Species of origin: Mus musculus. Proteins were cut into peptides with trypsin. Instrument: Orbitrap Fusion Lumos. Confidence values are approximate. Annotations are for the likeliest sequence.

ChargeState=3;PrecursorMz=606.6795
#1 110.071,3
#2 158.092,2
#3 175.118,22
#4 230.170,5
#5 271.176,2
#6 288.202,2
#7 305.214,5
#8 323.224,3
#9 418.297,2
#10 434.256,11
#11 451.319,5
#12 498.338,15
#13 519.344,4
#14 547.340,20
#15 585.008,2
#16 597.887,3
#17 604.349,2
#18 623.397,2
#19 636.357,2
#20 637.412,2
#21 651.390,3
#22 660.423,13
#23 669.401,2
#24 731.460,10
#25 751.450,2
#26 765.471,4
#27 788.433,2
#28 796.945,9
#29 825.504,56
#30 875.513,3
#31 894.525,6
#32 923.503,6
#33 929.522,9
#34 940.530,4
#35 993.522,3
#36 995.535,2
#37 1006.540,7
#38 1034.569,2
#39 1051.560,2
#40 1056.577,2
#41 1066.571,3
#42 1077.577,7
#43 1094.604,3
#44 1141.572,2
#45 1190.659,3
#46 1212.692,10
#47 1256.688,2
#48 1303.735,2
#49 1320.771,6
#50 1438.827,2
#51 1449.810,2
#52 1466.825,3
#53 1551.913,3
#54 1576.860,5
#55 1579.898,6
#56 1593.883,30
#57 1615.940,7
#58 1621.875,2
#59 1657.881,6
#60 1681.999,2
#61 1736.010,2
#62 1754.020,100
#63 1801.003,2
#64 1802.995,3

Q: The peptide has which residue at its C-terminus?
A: Arginine, R.

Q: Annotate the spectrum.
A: 158.092 is y(1)-NH3; 175.118 is y(1); 271.176 is y(2)-NH3; 288.202 is y(2); 305.214 is whole tag; 434.256 is b(1); 498.338 is y(4); 519.344 is a(2); 547.340 is b(2); 637.412 is y(5)-NH3; 660.423 is b(3); 731.460 is b(4); 751.450 is y(6)-NH3; 825.504 is y(7); 923.503 is y(8)-NH3; 929.522 is b(6)-CH4SO; 940.530 is y(8); 993.522 is b(6); 1094.604 is y(10)-CH4SO; 1141.572 is y(10)-NH3; 1256.688 is b(9)-CH4SO; 1320.771 is y(12)-CH4SO; 1466.825 is b(11)-CH4SO; 1579.898 is b(12)-CH4SO

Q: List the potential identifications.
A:
1) (+304.21)-EILAM(+15.99)N(+0.98)GNRPILR (almost certain, 99%)

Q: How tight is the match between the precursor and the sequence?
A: Calculated m/z 606.6791 implies an error of +0.7 ppm.

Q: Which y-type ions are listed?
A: y1, y2, y4, y7 and y8.

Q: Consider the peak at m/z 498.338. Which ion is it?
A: The m/z 498.338 peak is y(4), meaning the last 4 residues (PILR), charge 1+.